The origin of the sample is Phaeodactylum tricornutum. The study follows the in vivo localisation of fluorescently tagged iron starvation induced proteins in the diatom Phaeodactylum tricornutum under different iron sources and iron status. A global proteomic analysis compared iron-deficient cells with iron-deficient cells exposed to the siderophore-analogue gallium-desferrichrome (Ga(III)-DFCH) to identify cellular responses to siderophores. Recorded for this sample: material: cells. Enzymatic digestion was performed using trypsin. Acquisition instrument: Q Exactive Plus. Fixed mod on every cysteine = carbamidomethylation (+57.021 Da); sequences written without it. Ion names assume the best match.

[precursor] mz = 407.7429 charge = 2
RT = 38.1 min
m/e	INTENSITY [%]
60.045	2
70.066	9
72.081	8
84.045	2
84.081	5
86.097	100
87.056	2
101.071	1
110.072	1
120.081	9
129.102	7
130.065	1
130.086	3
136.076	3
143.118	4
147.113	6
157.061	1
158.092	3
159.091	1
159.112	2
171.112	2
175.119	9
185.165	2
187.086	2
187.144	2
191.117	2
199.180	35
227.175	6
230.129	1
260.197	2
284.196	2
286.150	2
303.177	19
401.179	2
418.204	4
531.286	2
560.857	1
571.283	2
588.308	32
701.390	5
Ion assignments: y1 +R (175.12) | y3 +GA (303.18) | y4 +D (418.20) | y5 +L (531.29) | y6 +G (588.31) | y7 +L (701.39) | b2 +LL (227.18) | b3 +G (284.20) | y1-NH3 (158.09) | y3-NH3 (286.15) | y4-NH3 (401.18) | y6-NH3 (571.28) | a2 (199.18) | LG-CO internal (143.12) | LG internal (171.11) | imm(L/I) (86.10)
Top hit: LLGLDGAR
Reliability: almost certain
Modifications: none
Molecular formula: C35H63N11O11
Calculated mass: 813.4709 Da
Error: +0.5 ppm
Matched intensity: 75%
Cleavages seen: 6 of 7
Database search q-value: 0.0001
Measured neutral mass: 813.471 Da
Residues whose order the peaks leave open: G6-A7